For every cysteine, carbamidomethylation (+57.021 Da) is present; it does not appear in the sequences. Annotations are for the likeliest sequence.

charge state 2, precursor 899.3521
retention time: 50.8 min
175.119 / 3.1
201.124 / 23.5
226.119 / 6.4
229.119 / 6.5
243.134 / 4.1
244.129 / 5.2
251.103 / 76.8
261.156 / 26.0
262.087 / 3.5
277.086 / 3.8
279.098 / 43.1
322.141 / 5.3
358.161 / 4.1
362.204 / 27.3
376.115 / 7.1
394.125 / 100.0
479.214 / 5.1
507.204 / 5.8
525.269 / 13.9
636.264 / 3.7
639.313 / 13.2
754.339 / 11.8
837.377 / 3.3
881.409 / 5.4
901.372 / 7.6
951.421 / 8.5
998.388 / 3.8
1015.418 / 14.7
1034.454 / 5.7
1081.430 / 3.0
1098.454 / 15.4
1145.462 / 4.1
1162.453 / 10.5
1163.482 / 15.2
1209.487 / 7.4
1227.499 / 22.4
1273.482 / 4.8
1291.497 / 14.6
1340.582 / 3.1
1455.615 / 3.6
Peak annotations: 261.156 y2, 362.204 y3, 525.269 y4, 639.313 y5, 754.339 y6, 901.372 y7, 1015.418 y8, 1162.453 y9, 1291.497 y10, 279.098 b2, 394.125 b3, 507.204 b4, 244.129 y2-17, 837.377 y7-64, 951.421 y8-64, 998.388 y8-17, 1098.454 y9-64, 1227.499 y10-64, 1273.482 y10-18, 1340.582 y11-64, 1455.615 y12-64, 376.115 b3-18, 251.103 a2, 479.214 a4, 201.124 int. DI-28, 229.119 int. DI, 243.134 int. IE, 262.087 int. M(ox)N, 277.086 int. EM(ox), 358.161 int. DIE
Peptide call: DYDIEM(ox)NM(ox)DNYTNK
Confidence in the match: confident
Elemental formula: C73H108N18O31S2 | Precursor mass error: +1.5 ppm | Bond coverage: 11 of 13 | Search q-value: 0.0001 | Residues the ladder does not order: D1-Y2, N13-K14

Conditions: The material is from Bombyx mori. Experimental condition: material: whole animal; time: pupa, day 3 post-pupation; stage: pupa. The protease here was trypsin. Instrument = Orbitrap Exploris 480; fragmentation = HCD.